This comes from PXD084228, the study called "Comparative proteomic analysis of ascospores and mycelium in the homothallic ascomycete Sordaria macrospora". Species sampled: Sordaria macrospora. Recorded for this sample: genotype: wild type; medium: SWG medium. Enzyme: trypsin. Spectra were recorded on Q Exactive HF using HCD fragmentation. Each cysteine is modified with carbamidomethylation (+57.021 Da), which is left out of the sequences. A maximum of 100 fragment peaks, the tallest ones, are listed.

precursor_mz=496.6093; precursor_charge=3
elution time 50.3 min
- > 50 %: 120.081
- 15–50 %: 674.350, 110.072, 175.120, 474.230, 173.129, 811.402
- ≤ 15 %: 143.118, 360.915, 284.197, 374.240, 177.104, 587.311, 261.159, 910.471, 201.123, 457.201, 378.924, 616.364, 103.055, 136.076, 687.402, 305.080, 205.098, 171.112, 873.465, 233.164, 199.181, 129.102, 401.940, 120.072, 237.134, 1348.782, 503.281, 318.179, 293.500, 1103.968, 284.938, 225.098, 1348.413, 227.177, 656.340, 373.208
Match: FGILFVHSIPSDR [0.90]
Mass error: +8.6 ppm | Intensity explained: 81% | Backbone bonds with an ion: 8 of 12 | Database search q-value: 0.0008 | From protein: TauD/TfdA-like domain-containing protein (SMACR_05898, A0A8S9A128) | Organism: Sordaria macrospora | Observed mass: 1486.806 Da | Residues the ladder does not order: F1-G2, L4-F5, P10-D12
Peak assignments:
| m/z | ion |
|---|---|
| 110.072 | Imm-H |
| 120.081 | Imm-F |
| 143.118 | internal-GI-CO |
| 171.112 | internal-GI |
| 173.129 | internal-SI-CO |
| 175.120 | y1 |
| 177.104 | a2 |
| 199.181 | internal-IL-CO |
| 201.123 | internal-SI |
| 205.098 | b2 |
| 225.098 | internal-HS |
| 227.177 | internal-IL |
| 233.164 | internal-LF-CO |
| 237.134 | internal-VH |
| 261.159 | internal-LF |
| 284.197 | internal-GIL |
| 318.179 | b3 |
| 374.240 | internal-ILF |
| 457.201 | y4-NH3 |
| 474.230 | y4 |
| 587.311 | y5 |
| 656.340 | y6-H2O |
| 674.350 | y6 |
| 811.402 | y7 |
| 910.471 | y8 |